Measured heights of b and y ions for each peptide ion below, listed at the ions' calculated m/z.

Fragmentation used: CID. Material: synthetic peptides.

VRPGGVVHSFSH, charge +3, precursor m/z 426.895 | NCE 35
156.077	300	y1
195.592	10	y3(2+)
239.108	160	y4(2+)
243.109	140	y2
256.177	110	b2
283.674	90	b6(2+)
307.638	729	y5(2+)
333.208	120	b7(2+)
353.230	30	b3
357.172	220	y6(2+)
390.177	220	y3
401.738	460	b8(2+)
406.706	90	y7(2+)
410.251	190	b4
435.217	20	y8(2+)
445.254	280	b9(2+)
463.728	50	y9(2+)
467.272	130	b5
477.209	889	y4
512.254	390	y10(2+)
518.788	110	b10(2+)
562.304	420	b11(2+)
566.341	929	b6
590.305	30	y11(2+)
614.268	589	y5
665.409	999	b7
713.337	60	y6
802.468	30	b8
869.426	10	y8

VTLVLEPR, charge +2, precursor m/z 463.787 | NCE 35
175.119	10	y1
201.123	210	b2
272.172	240	y2
314.207	110	b3
363.729	330	y6(2+)
401.214	450	y3
413.276	519	b4
414.253	130	y7(2+)
514.298	999	y4
526.360	280	b5
613.367	500	y5
655.403	140	b6
726.451	759	y6
752.455	40	b7
827.499	40	y7

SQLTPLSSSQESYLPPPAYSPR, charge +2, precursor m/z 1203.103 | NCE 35
522.267	20	y4
787.410	70	y7
884.462	999	y8
988.492	60	y18(2+)
997.547	100	y9
1029.521	10	b10
1039.016	30	y19(2+)
1095.557	10	y20(2+)
1158.564	50	b11
1159.587	20	y21(2+)
1160.610	40	y10
1247.642	30	y11
1376.684	20	y12
1408.659	40	b13
1504.743	80	y13
1521.743	430	b14
1591.775	10	y14
1618.796	20	b15
1678.807	20	y15
1765.839	20	y16
1883.938	10	b18
1975.976	20	y18

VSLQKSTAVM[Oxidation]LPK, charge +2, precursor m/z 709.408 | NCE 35
244.166	151	y2
357.250	91	y3
428.250	182	b4
495.786	30	y9(2+)
504.285	151	y4
556.345	121	b5
559.816	61	y10(2+)
587.829	61	b11(2+)
603.353	151	y5
616.358	363	y11(2+)
636.355	61	b12(2+)
643.377	121	b6
659.874	242	y12(2+)
674.391	151	y6
744.425	30	b7
775.438	242	y7
815.462	91	b8
862.470	999	y8
914.531	91	b9
990.565	484	y9
1061.566	91	b10
1118.624	91	y10
1174.650	272	b11
1271.703	61	b12

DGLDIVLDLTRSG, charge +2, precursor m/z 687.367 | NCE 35
286.140	53	b3
319.172	263	y3
401.167	158	b4
420.220	263	y4
514.251	315	b5
533.304	105	y5
606.335	999	b11(2+)
613.319	368	b6
648.331	368	y6
649.851	526	b12(2+)
726.403	315	b7
761.415	473	y7
841.430	105	b8
860.484	579	y8
954.514	315	b9
973.568	105	y9
1055.562	315	b10
1088.595	105	y10
1211.663	421	b11

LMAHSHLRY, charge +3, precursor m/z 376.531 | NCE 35
169.595	220	y2(2+)
182.081	60	y1
245.132	90	b2
294.666	10	y4(2+)
316.169	10	b3
338.182	30	y2
339.163	50	b6(2+)
406.712	80	y6(2+)
442.230	999	y7(2+)
451.266	30	y3
473.756	30	b8(2+)
507.751	430	y8(2+)
588.325	30	y4
675.357	30	y5

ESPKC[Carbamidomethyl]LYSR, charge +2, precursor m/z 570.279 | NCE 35
217.082	16	b2
262.151	33	y2
413.716	33	y6(2+)
425.214	82	y3
462.242	999	y7(2+)
505.758	246	y8(2+)
538.298	508	y4
698.329	262	y5
826.424	33	y6
923.477	82	y7

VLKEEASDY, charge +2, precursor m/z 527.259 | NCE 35
182.081	230	y1
213.160	230	b2
297.108	260	y2
341.255	40	b3
384.140	160	y3
436.722	330	b8(2+)
455.177	160	y4
470.297	80	b4
477.724	40	y8(2+)
584.220	40	y5
599.340	210	b5
670.377	270	b6
713.262	90	y6
757.409	280	b7
841.357	999	y7
872.436	509	b8
954.441	100	y8

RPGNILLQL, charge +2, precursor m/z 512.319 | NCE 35
254.161	30	b2
260.160	140	y2
326.200	40	b6(2+)
373.245	90	y3
382.742	240	b7(2+)
425.226	30	b4
446.772	999	b8(2+)
486.329	50	y4
538.310	60	b5
651.394	220	b6
764.478	380	b7
892.536	80	b8

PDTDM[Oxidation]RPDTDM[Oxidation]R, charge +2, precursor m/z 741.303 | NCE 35
322.154	523	y2
527.226	666	y8(2+)
538.229	380	y4
635.264	999	y10(2+)
692.777	95	y11(2+)
732.298	523	b6
750.309	48	y6
944.378	428	b8
1160.452	809	b10